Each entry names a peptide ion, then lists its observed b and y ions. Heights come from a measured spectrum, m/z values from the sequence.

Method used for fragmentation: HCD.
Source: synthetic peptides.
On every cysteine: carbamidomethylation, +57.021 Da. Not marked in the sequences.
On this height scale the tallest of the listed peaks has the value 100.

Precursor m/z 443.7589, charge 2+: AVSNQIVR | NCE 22
    171.113,41.0 b2
    175.119,8.0 y1
    258.145,4.0 b3
    274.187,8.0 y2
    315.190,1.0 y5^2
    358.706,16.0 y6^2
    387.271,8.0 y3
    408.240,7.0 y7^2
    500.246,2.0 b5
    515.330,7.0 y4
    613.330,1.0 b6
    629.373,9.0 y5
    716.405,100.0 y6

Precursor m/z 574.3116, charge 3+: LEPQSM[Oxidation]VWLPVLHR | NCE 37
    175.119,20.0 y1
    243.134,14.0 b2
    311.195,20.0 y5^2
    312.178,6.0 y2
    425.262,18.0 y3
    524.330,10.0 y4
    621.383,100.0 y5
    702.313,1.0 b6
    734.467,17.0 y6
    739.900,3.0 y12^2
    801.381,2.0 b7
    920.547,17.0 y7
    1019.615,5.0 y8
    1253.682,3.0 y10

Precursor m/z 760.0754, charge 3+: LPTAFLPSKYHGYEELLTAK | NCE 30
    147.113,18.2 y1
    211.144,18.2 b2
    218.150,9.1 y2
    312.192,9.1 b3
    319.198,9.1 y3
    383.229,12.1 b4
    432.282,3.0 y4
    530.297,18.2 b5
    580.801,15.1 y10^2
    628.345,6.1 b11^2
    643.381,6.1 b6
    726.380,6.1 y12^2
    738.388,27.3 b13^2
    769.896,6.1 y13^2
    818.422,100.0 y14^2
    867.430,9.1 b15^2
    874.965,30.3 y15^2
    923.972,6.1 b16^2
    948.499,30.3 y16^2
    984.017,27.3 y17^2
    1023.536,21.2 y9
    1034.541,42.4 y18^2
    1083.068,9.1 y19^2
    1160.595,9.1 y10
    1323.658,6.1 y11
    1635.838,6.1 y14

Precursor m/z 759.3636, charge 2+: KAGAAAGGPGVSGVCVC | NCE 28
    179.048,100.0 y1
    200.139,2.0 b2
    257.161,1.0 b3
    278.117,51.0 y2
    328.198,5.0 b4
    341.188,1.0 b9^2
    399.235,13.0 b5
    419.233,8.0 b11^2
    438.148,42.0 y3
    462.749,6.0 b12^2
    470.272,20.0 b6
    491.259,15.0 b13^2
    527.294,14.0 b7
    537.216,2.0 y4
    540.793,14.0 b14^2
    584.315,19.0 b8
    594.237,2.0 y5
    620.809,17.0 b15^2
    670.343,6.0 b16^2
    681.269,14.0 y6
    738.389,9.0 b10
    780.338,1.0 y7
    837.458,53.0 b11
    924.490,20.0 b12
    934.412,10.0 y9
    981.511,24.0 b13
    991.434,4.0 y10
    1048.455,5.0 y11
    1080.580,72.0 b14
    1119.492,2.0 y12
    1240.610,35.0 b15
    1339.679,21.0 b16
    1389.625,1.0 y16

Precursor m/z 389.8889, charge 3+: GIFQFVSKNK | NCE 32
    147.113,16.0 y1
    171.113,28.0 b2
    238.645,2.0 y4^2
    261.156,53.0 y2
    288.179,3.0 y5^2
    361.713,4.0 y6^2
    389.251,33.0 y3
    425.743,4.0 y7^2
    476.283,67.0 y4
    499.277,9.0 y8^2
    575.351,40.0 y5
    722.420,100.0 y6
    850.478,6.0 y7

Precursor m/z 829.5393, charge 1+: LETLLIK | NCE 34
    147.113,19.0 y1
    243.134,35.0 b2
    260.197,27.0 y2
    344.182,100.0 b3
    373.281,31.0 y3
    457.266,80.0 b4
    486.365,12.0 y4
    570.350,47.0 b5
    587.413,18.0 y5
    683.434,5.0 b6
    716.455,4.0 y6

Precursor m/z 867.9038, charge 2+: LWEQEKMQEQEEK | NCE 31
    147.113,24.2 y1
    276.155,36.4 y2
    300.171,100.0 b2
    405.198,21.2 y3
    429.213,24.2 b3
    533.257,15.1 y4
    557.272,9.1 b4
    662.299,30.3 y5
    686.314,21.2 b5
    718.322,63.6 y11^2
    790.358,36.4 y6
    811.362,60.6 y12^2
    814.409,6.1 b6
    921.398,81.8 y7
    945.450,15.1 b7
    1049.493,60.6 y8
    1073.508,6.1 b8
    1178.536,45.5 y9
    1202.551,9.1 b9
    1306.594,30.3 y10
    1435.637,36.4 y11